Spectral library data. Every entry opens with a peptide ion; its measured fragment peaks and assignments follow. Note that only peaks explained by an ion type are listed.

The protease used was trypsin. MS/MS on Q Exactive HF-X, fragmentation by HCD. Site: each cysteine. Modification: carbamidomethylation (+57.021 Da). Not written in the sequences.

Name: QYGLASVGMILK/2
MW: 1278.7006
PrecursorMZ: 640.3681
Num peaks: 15
129.104 27 y1-18
136.078 22 imm Y
147.115 36 y1
260.201 37 y2
264.138 63 a2
292.133 22 b2
349.155 21 b3
445.217 40 b4-17
561.352 36 y5
631.362 100 parent-18^2
660.422 23 y6
747.455 72 y7
818.492 91 y8
889.437 23 b9-18
988.600 64 y10
Confidence: 99%